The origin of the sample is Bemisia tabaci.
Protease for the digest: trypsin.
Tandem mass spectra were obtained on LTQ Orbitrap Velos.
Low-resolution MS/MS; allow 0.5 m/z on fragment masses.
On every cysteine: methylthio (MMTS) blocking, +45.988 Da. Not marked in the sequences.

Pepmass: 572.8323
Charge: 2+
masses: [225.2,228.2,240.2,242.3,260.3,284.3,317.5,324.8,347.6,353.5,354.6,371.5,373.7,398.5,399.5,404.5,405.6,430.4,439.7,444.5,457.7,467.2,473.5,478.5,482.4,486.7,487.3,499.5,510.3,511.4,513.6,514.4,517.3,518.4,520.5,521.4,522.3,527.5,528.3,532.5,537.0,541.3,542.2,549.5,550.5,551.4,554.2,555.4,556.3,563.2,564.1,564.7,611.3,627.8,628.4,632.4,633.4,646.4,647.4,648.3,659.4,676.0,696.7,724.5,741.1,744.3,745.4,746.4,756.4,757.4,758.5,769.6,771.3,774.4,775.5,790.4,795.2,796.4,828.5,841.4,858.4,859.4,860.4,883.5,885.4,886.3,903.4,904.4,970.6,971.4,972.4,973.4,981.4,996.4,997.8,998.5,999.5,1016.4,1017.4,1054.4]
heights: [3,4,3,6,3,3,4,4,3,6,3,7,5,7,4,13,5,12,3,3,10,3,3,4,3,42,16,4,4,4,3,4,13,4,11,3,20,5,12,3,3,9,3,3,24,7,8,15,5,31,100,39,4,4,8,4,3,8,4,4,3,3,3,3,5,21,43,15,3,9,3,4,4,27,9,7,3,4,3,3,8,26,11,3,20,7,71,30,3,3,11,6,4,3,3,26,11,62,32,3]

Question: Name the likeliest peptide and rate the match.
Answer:
1. KLEQELSGLK [confident]

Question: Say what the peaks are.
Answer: 517.3 -> y5, 774.4 -> y7, 903.4 -> y8, 1016.4 -> y9, 885.4 -> b8, 998.5 -> b9, 756.4 -> y7-18, 757.4 -> y7-17, 225.2 -> b2-17, 981.4 -> b9-17, 564.1 -> p-18^2, 564.7 -> p-17^2, 518.4 -> y5 iso1, 758.5 -> y7-17 iso1, 775.5 -> y7 iso1, 904.4 -> y8 iso1, 1017.4 -> y9 iso1

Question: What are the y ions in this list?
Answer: y5, y7, y8 and y9.

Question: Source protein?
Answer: Myosin heavy chain, muscle (BEMITA_LOCUS1370, A0A9P0A0Z4), residues 944 to 953.